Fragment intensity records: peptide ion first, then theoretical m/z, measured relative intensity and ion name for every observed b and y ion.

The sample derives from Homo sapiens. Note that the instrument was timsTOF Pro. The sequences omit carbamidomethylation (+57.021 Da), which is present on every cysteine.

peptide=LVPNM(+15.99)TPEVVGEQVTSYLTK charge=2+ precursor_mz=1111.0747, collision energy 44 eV
424.255 | 539 = b4
571.291 | 658 = b5
611.340 | 380 = y5
672.339 | 571 = b6
712.388 | 650 = y6
811.456 | 666 = y7
898.434 | 999 = b8
997.502 | 428 = b9
1068.557 | 658 = y9
1096.571 | 396 = b10
1125.579 | 579 = y10
1549.811 | 317 = y14

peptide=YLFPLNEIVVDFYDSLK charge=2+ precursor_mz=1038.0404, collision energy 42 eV
277.155 | 898 = b2
347.229 | 632 = y3
424.223 | 515 = b3
462.256 | 484 = y4
772.388 | 999 = y6
877.445 | 585 = b7
887.415 | 796 = y7
986.483 | 898 = y8
990.529 | 351 = b8
1085.551 | 375 = y9
1188.666 | 398 = b10
1198.635 | 289 = y10

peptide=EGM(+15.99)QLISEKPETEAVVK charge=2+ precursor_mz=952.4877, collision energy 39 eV
545.329 | 712 = y5
646.377 | 620 = y6
688.333 | 398 = b6
872.472 | 999 = y8
904.408 | 647 = b8

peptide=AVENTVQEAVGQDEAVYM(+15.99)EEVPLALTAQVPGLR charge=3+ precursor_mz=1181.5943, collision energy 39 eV
442.277 | 492 = y4
614.314 | 492 = b6
618.377 | 999 = y12^2+
740.441 | 379 = y7
952.003 | 369 = y17^2+
1159.091 | 230 = y21^2+
1235.747 | 415 = y12

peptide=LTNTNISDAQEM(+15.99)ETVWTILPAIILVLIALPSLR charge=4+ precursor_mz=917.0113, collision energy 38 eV
430.230 | 130 = b4
472.288 | 318 = y4
544.273 | 390 = b5
585.372 | 367 = y5
656.409 | 999 = y6
657.357 | 694 = b6
744.389 | 421 = b7
744.997 | 484 = y14^2+
769.493 | 636 = y7
859.416 | 372 = b8
882.577 | 502 = y8
981.646 | 242 = y9
1058.511 | 318 = b10
1094.730 | 430 = y10
1207.814 | 251 = y11

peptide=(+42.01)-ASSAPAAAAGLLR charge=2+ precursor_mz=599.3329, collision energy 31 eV
201.087 | 543 = b2
458.309 | 999 = y4
529.346 | 866 = y5
669.320 | 370 = b8
740.357 | 508 = b9
742.457 | 595 = y8

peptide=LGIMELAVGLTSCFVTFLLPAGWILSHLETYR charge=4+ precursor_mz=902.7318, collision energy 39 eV
284.197 | 712 = b3
338.182 | 631 = y2
544.280 | 557 = b5
657.364 | 811 = b6
659.351 | 843 = y10^2+
681.357 | 385 = y5
687.862 | 164 = y11^2+
723.380 | 508 = y12^2+
728.401 | 688 = b7
771.907 | 672 = y13^2+
827.470 | 418 = b8
828.449 | 663 = y14^2+
884.491 | 811 = b9
884.991 | 704 = y15^2+
905.448 | 647 = y7
958.525 | 279 = y16^2+
1009.049 | 999 = y17^2+
1018.532 | 704 = y8
1058.583 | 720 = y18^2+
1098.623 | 532 = b11
1185.655 | 696 = b12
1255.649 | 360 = y21^2+
1445.754 | 82 = y12
1542.806 | 156 = y13

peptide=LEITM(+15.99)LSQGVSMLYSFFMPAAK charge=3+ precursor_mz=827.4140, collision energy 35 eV
243.134 | 806 = b2
517.280 | 999 = y5
664.349 | 522 = y6
717.385 | 999 = b6
811.417 | 431 = y7
898.449 | 431 = y8
989.497 | 394 = b9
1061.512 | 816 = y9
1306.638 | 623 = b12

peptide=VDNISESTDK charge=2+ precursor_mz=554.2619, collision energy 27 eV
329.146 | 999 = b3
363.187 | 348 = y3
442.230 | 475 = b4
450.219 | 387 = y4
579.262 | 126 = y5
666.294 | 337 = y6
779.378 | 333 = y7
893.421 | 260 = y8
1008.448 | 486 = y9

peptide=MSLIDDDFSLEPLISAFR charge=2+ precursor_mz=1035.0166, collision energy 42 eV
332.164 | 891 = b3
480.257 | 684 = y4
560.275 | 738 = b5
593.341 | 711 = y5
675.302 | 198 = b6
790.329 | 342 = b7
803.477 | 999 = y7
932.520 | 810 = y8
1045.604 | 189 = y9
1132.636 | 675 = y10

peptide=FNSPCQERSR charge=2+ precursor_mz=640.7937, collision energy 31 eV
262.119 | 888 = b2
349.151 | 965 = b3
446.203 | 905 = b4
863.335 | 290 = b7
932.437 | 504 = y7
1019.436 | 999 = b8
1019.469 | 897 = y8